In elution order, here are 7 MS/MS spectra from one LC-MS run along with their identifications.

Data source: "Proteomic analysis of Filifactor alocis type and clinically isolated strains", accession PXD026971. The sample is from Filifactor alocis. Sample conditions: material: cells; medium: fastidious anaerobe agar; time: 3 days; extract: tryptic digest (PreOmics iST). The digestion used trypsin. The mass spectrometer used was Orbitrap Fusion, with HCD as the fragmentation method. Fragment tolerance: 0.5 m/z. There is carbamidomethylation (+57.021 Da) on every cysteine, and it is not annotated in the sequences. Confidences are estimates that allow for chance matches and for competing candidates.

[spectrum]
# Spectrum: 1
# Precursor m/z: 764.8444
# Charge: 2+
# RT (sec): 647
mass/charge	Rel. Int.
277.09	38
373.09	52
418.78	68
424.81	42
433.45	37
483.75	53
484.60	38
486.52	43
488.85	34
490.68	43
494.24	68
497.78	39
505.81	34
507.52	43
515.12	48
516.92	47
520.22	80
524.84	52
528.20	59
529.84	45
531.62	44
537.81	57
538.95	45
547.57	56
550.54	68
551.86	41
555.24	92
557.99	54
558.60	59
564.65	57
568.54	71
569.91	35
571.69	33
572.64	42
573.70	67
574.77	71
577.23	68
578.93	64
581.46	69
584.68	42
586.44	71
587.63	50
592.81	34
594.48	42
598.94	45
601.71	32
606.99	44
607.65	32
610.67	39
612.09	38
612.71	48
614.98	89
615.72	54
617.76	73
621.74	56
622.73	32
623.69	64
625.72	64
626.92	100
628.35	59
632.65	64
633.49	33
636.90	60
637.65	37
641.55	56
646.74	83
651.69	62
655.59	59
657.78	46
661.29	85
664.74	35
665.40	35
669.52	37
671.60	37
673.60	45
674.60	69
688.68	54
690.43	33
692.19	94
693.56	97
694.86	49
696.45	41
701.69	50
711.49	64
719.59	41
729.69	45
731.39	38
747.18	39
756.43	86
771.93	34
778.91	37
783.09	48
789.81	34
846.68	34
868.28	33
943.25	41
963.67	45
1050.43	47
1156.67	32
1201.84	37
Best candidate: FEDSSSSKPSSNEK (90%)
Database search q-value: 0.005
Peak identities:
m/z 277.09: b2
m/z 661.29: y6
m/z 868.28: b8
m/z 963.67: y9
m/z 1050.43: y10

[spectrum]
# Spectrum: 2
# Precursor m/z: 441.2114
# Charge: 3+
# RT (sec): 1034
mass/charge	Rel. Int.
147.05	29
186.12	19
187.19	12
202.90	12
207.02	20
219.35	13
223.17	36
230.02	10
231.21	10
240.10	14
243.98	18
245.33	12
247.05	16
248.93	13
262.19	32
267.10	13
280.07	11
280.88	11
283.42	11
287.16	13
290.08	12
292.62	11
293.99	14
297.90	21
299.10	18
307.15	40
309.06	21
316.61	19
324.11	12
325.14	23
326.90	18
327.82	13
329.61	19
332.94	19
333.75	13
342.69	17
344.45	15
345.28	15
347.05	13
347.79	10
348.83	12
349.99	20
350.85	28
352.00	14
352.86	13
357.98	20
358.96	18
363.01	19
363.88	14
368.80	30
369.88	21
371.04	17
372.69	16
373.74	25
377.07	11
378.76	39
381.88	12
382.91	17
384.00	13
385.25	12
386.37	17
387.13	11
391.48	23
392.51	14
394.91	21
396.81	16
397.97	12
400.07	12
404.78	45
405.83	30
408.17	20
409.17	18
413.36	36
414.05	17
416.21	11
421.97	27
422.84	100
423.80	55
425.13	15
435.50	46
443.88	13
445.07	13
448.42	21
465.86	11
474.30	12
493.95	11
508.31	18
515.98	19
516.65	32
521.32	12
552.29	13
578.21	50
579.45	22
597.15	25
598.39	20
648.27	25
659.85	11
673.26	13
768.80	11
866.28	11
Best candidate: KYADEHGITCK (99%)
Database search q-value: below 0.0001
Peak identities:
m/z 147.05: y1
m/z 307.15: y2
m/z 363.01: b3
m/z 372.69: b6^2+
m/z 408.17: y3
m/z 422.84: y7^2+
m/z 435.50: precursor-H2O^3+
m/z 508.31: b9^2+
m/z 515.98: y9^2+
m/z 521.32: y4
m/z 578.21: y5

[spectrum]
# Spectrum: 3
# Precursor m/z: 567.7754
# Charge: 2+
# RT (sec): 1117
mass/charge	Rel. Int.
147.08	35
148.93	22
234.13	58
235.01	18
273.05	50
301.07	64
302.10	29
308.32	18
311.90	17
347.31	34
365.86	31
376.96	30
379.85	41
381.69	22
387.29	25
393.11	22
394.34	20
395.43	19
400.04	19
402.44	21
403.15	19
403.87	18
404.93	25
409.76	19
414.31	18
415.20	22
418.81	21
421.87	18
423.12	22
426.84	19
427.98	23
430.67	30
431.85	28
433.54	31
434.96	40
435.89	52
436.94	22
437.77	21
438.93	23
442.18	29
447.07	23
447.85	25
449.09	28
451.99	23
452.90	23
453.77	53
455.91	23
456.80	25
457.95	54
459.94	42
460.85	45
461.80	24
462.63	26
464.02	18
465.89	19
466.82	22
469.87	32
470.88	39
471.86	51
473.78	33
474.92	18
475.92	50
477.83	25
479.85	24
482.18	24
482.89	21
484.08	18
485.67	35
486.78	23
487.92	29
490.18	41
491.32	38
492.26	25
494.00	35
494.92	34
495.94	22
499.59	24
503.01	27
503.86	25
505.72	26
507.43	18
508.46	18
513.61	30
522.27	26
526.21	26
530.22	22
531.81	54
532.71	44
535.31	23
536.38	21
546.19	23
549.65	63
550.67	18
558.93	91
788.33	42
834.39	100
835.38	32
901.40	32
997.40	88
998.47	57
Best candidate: HYTQEELSK (99%)
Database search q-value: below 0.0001
Peak identities:
m/z 147.08: y1
m/z 234.13: y2
m/z 273.05: a2
m/z 301.07: b2
m/z 347.31: y3
m/z 530.22: b4
m/z 558.93: precursor-H2O^2+
m/z 788.33: b6
m/z 834.39: y7
m/z 835.38: y7 isotope
m/z 901.40: b7
m/z 997.40: y8
m/z 998.47: y8 isotope

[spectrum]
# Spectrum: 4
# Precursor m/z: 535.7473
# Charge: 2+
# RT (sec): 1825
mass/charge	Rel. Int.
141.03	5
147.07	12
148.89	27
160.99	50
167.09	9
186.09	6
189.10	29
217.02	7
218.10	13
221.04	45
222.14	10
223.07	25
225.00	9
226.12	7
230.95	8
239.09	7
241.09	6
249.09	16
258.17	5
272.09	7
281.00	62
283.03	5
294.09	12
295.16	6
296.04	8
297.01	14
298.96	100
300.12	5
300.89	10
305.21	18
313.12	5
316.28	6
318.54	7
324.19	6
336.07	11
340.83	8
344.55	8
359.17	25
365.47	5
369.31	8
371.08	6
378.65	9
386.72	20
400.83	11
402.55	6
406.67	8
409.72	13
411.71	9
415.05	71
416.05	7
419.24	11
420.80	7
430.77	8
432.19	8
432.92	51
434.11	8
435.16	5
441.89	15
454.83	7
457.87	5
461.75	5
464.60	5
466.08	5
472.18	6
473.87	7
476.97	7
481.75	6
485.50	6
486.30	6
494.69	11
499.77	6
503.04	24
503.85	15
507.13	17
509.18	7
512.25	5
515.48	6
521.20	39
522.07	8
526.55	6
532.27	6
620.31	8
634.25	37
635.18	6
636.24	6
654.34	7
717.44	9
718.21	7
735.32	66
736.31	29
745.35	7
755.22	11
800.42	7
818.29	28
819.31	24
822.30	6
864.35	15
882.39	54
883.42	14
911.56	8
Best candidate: GMM[+15.9949]TLSESAK (99%)
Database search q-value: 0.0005
Peak identities:
m/z 147.07: y1
m/z 160.99: a2
m/z 189.10: b2
m/z 218.10: y2
m/z 305.21: y3
m/z 336.07: b3
m/z 441.89: y8^2+
m/z 521.20: y5
m/z 522.07: y5 isotope
m/z 532.27: b5-H2O
m/z 634.25: y6
m/z 635.18: y6 isotope
m/z 735.32: y7
m/z 736.31: y7 isotope
m/z 864.35: y8-H2O
m/z 882.39: y8
m/z 883.42: y8 isotope

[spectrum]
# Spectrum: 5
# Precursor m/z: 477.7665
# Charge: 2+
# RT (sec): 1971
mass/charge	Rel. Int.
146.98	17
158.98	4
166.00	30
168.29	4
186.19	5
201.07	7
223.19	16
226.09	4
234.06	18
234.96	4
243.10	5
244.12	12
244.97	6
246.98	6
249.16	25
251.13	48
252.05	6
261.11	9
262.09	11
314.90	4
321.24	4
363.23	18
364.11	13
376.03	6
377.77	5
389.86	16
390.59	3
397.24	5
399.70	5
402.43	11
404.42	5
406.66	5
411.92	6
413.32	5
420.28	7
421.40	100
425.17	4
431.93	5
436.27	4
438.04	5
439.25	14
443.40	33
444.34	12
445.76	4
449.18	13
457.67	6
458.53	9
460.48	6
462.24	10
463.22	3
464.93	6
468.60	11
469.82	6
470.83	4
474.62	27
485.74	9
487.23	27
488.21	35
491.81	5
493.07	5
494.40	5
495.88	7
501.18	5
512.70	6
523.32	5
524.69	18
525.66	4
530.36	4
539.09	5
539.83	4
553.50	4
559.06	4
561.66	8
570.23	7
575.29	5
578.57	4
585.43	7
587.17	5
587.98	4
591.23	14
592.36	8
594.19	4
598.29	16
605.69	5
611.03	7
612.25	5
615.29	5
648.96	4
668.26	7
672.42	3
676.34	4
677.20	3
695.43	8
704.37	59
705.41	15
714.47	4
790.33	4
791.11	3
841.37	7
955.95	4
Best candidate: IHLEVTDK (99%)
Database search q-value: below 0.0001
Peak identities:
m/z 146.98: y1
m/z 223.19: a2
m/z 234.06: b2-NH3
m/z 244.12: y2-H2O
m/z 251.13: b2
m/z 262.09: y2
m/z 363.23: y3
m/z 421.40: y7^2+
m/z 462.24: y4
m/z 463.22: y4 isotope
m/z 468.60: precursor-H2O^2+
m/z 591.23: y5
m/z 704.37: y6
m/z 705.41: y6 isotope
m/z 790.33: b7-H2O
m/z 841.37: y7

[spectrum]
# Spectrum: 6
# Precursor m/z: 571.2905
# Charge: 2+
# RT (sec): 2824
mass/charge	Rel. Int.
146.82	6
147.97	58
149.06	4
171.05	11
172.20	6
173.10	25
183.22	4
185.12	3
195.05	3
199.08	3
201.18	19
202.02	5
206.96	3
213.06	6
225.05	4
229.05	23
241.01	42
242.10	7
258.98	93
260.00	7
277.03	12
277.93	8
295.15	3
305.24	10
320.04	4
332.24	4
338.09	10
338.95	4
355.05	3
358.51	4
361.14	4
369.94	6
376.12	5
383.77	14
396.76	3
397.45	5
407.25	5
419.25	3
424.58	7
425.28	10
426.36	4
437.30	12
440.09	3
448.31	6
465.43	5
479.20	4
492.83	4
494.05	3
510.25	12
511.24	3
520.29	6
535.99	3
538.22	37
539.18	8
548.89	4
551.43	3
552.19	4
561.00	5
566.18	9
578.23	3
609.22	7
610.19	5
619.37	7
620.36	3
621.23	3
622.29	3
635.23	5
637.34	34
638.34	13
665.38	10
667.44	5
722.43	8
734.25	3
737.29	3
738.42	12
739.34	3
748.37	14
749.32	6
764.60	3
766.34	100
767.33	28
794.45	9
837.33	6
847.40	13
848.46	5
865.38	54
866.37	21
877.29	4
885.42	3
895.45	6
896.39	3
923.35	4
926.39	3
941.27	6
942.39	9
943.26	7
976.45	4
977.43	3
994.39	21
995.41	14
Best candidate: TVSHLVEVEE (99%)
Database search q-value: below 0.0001
Peak identities:
m/z 147.97: y1
m/z 173.10: a2
m/z 201.18: b2
m/z 277.03: y2
m/z 376.12: y3
m/z 383.77: b7^2+
m/z 425.28: b4
m/z 510.25: a5
m/z 520.29: b5-H2O
m/z 538.22: b5
m/z 539.18: b5 isotope
m/z 619.37: b6-H2O
m/z 620.36: b6-H2O isotope
m/z 637.34: b6
m/z 638.34: b6 isotope
m/z 748.37: b7-H2O
m/z 749.32: b7-H2O isotope
m/z 766.34: b7
m/z 767.33: b7 isotope
m/z 847.40: b8-H2O
m/z 848.46: b8-H2O isotope
m/z 865.38: b8
m/z 866.37: b8 isotope
m/z 923.35: y8-H2O
m/z 976.45: b9-H2O
m/z 977.43: b9-H2O isotope
m/z 994.39: b9
m/z 995.41: b9 isotope

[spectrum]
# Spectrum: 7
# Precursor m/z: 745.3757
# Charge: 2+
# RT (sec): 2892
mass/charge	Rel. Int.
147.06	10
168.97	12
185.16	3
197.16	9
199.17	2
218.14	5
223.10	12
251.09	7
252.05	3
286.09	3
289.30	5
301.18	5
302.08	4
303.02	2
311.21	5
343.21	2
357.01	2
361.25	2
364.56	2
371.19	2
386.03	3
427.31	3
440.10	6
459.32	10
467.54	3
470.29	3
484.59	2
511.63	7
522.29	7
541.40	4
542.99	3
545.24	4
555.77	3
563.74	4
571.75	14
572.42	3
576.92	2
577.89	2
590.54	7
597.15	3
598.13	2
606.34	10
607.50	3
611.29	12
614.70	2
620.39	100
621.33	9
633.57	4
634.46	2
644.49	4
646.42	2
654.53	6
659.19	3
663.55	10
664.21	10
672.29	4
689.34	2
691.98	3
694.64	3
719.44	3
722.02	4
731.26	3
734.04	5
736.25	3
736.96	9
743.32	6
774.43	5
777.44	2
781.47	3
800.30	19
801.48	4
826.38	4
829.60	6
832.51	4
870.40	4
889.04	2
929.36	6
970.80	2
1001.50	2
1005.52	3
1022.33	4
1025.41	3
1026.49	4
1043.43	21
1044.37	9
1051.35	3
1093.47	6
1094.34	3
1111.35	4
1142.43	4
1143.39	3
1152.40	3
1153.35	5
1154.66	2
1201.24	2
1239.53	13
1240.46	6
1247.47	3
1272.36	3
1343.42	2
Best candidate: YSPVNEGHFGLAAK (99%)
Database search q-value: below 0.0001
Peak identities:
m/z 147.06: y1
m/z 218.14: y2
m/z 223.10: a2
m/z 251.09: b2
m/z 289.30: y3
m/z 459.32: y5
m/z 571.75: y11^2+
m/z 606.34: y6
m/z 607.50: y6 isotope
m/z 611.29: y12-H2O^2+
m/z 620.39: y12^2+
m/z 664.21: y13^2+
m/z 743.32: y7
m/z 800.30: y8
m/z 801.48: y8 isotope
m/z 929.36: y9
m/z 1025.41: y10-H2O
m/z 1026.49: y10-NH3
m/z 1043.43: y10
m/z 1044.37: y10 isotope
m/z 1239.53: y12
m/z 1240.46: y12 isotope